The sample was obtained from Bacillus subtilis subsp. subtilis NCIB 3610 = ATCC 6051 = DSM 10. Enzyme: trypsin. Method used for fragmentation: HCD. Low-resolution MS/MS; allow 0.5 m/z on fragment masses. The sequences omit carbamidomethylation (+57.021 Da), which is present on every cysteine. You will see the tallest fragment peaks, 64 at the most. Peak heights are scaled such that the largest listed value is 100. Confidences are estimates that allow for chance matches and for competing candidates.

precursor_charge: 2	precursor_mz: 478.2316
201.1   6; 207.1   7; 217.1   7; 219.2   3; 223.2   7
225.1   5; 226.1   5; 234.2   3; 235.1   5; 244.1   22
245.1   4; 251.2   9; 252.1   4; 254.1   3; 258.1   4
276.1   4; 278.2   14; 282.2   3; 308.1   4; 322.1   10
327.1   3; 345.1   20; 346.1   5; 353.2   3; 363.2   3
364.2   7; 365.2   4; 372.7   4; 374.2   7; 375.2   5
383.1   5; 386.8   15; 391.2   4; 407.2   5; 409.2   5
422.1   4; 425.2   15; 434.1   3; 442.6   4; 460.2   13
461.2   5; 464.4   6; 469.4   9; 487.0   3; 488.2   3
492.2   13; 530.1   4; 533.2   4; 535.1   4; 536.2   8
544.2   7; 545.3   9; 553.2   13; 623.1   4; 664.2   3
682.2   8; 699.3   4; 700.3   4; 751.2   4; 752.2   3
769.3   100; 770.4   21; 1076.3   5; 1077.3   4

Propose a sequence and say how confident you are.
SVSEQFMK (0.99)

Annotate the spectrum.
y2 278.2; y3-H2O 407.2; y3 425.2; prec-H2O++ 469.4; y4-NH3 536.2; y4 553.2; y5-H2O 664.2; y5 682.2; y6 769.3; y6 M+1 770.4

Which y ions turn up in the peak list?
y2, y3, y4, y5 and y6.